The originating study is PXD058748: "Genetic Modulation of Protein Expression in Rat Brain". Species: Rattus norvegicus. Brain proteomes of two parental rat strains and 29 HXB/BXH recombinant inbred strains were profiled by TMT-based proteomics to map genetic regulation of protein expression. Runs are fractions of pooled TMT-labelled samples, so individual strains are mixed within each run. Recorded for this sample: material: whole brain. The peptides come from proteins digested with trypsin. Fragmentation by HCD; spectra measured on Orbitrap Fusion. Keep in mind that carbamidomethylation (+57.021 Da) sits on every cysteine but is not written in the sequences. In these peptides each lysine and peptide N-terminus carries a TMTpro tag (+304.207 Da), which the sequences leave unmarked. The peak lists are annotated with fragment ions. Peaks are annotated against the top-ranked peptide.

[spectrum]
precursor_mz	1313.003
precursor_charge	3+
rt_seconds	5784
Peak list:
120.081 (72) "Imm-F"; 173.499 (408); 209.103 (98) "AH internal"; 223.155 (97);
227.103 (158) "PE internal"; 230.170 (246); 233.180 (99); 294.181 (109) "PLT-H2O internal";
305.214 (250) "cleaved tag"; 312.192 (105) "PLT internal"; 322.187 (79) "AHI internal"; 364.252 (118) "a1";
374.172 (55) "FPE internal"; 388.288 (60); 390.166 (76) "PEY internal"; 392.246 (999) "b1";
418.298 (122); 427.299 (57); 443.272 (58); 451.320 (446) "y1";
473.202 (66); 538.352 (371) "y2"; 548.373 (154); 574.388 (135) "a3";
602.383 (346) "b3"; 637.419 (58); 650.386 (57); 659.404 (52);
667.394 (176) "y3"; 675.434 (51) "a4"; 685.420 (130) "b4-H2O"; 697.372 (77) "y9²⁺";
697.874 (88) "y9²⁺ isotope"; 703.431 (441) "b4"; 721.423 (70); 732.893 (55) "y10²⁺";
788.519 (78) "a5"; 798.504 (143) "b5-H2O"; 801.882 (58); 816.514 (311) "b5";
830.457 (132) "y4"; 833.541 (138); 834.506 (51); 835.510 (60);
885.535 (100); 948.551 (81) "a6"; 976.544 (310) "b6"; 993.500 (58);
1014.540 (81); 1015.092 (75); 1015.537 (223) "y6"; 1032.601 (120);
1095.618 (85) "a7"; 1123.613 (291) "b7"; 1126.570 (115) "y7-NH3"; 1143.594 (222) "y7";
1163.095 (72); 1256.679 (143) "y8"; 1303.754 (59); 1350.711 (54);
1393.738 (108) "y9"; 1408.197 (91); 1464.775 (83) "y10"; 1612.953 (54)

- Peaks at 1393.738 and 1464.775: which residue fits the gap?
  The gap comes to 71.037. The residue that fits is alanine (A), residue mass 71.037.

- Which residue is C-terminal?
  K (lysine).

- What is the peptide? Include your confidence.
  SPLTICFPEYTGPSAFTEAVAHIQGQYESK
Posterior probability: 0.99

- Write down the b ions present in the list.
  b1, b3, b4, b5, b6 and b7.

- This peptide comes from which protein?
  Isoform Alpha-2 of Guanine nucleotide-binding protein G(o) subunit alpha (Gnao1, P59215-2), residues 282 to 311.

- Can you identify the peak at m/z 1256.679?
  The signal at m/z 1256.679 is annotated y8: the last 8 residues (IQGQYESK), charge 1+.